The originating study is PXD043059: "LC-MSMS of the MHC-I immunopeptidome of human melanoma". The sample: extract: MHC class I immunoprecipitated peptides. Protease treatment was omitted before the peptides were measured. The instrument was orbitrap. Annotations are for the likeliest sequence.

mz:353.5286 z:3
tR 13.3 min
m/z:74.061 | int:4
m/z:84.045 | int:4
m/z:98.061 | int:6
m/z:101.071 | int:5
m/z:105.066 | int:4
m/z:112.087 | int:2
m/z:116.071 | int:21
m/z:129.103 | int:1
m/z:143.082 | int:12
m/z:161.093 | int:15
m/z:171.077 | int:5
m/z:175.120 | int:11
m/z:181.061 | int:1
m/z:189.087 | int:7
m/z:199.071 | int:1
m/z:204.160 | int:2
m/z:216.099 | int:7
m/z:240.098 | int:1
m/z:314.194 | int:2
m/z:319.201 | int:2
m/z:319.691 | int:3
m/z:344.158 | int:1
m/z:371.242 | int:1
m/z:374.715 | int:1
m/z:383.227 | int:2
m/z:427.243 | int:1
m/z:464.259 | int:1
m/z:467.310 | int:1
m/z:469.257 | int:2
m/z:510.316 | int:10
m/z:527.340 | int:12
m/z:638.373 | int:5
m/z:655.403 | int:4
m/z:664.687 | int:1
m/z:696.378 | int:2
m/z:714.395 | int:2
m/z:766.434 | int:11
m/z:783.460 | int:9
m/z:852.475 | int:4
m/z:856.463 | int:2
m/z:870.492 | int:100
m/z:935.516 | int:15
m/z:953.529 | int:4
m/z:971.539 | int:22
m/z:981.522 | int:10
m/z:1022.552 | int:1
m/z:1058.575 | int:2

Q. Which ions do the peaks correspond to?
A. 175.120 (y(1)), 527.340 (y(4)), 655.403 (y(5)), 783.460 (y(6)), 870.492 (y(7)), 971.539 (y(8)), 189.087 (b(2)), 314.194 (y(2)-NH3), 510.316 (y(4)-NH3), 638.373 (y(5)-NH3), 319.691 (y(5)-NH3²⁺), 766.434 (y(6)-NH3), 852.475 (y(7)-H2O), 953.529 (y(8)-H2O), 171.077 (b(2)-H2O), 161.093 (a(2)), 1058.575 (prec), 216.099 (internal SQ), 344.158 (internal SQQ), 74.061 (imm(T)), 84.045 (imm(Q-NH3)), 101.071 (imm(Q)), 112.087 (imm(R-NH3))

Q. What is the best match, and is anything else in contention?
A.
1. STSQQPVRR [0.99]

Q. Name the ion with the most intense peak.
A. The peak at m/z 870.492 comes from y(7), that is, the last 7 residues (SQQPVRR), charge 1+.

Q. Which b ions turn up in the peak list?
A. b2.

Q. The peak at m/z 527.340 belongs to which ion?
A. m/z: 527.340 | Ion: y(4) | Description: the last 4 residues (PVRR), charge 1+

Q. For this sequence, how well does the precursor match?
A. Referenced to the computed m/z of 353.5282, the error is +1.1 ppm.